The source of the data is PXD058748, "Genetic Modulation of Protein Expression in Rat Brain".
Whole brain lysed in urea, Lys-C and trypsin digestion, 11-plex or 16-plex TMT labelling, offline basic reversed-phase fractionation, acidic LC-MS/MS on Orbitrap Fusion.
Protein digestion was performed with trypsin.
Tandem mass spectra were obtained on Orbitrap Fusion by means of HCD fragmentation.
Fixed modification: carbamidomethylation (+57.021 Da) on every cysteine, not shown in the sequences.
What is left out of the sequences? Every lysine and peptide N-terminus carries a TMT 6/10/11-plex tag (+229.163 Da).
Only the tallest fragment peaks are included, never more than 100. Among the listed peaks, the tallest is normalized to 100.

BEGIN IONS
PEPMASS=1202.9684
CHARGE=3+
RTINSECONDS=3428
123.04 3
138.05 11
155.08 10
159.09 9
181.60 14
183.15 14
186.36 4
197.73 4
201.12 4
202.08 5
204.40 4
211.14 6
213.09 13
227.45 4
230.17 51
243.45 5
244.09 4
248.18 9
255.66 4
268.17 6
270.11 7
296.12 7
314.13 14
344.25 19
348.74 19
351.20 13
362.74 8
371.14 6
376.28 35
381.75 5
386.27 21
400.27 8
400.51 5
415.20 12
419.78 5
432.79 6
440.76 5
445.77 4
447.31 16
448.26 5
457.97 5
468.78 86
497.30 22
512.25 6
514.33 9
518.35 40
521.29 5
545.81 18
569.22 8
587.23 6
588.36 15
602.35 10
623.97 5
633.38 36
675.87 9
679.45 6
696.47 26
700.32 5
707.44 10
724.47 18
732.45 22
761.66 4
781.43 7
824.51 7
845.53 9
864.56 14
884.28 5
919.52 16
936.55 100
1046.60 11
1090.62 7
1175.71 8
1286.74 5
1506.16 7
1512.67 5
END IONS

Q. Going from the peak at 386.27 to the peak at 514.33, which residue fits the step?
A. The peaks are 128.06 apart, matching glutamine (Q) with residue mass 128.06.

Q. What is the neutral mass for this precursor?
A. 3605.883 Da [(m/z − 1.00728) × 3].

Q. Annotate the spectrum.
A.
| m/z | ion |
|---|---|
| 376.28 | y1 +K |
| 447.31 | y2 +A |
| 518.35 | y3 +A |
| 633.38 | y4 +D |
| 732.45 | y5 +V |
| 845.53 | y6 +L |
| 1046.60 | y8 +SN |
| 386.27 | b1 +R |
| 514.33 | b2 +Q |
| 724.47 | b4 +PI |
| 362.74 | b4++ |
| 936.55 | b6 +PD |
| 468.78 | b6++ |
| 1090.62 | b8 +PG |
| 545.81 | b8++ |
| 602.35 | b9++ +L |
| 675.87 | b10++ +M[+15.9949] |
| 497.30 | b2-NH3 |
| 707.44 | b4-NH3 |
| 919.52 | b6-NH3 |
| 1286.74 | b10-CH4SO |
| 696.47 | a4 |
| 155.08 | internal-PG |
| 183.15 | internal-PI-CO |
| 202.08 | internal-SN |
| 211.14 | internal-PI |
| 213.09 | internal-PD |
| 268.17 | internal-PGL |
| 270.11 | internal-DPG |
| 296.12 | internal-PDT-H2O |
| 314.13 | internal-PDT |
| 415.20 | internal-PGLM[+15.9949] |
| 512.25 | internal-PGLM[+15.9949]P |
| 587.23 | internal-PDTASD |
| 159.09 | imm(W) |
| 230.17 | tag ion |

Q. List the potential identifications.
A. RQPIPDPGLM[+15.9949]PLPDTASDLDWSNLVDAAK
Assignment confidence: confident, 99%
Runners-up: none

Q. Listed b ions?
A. b1, b2, b4, b6, b8, b9 and b10.

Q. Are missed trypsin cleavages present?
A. After R1; 1 in total.

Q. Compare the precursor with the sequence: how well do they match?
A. The calculated value is m/z 1202.9675, and the resulting error is +0.8 ppm.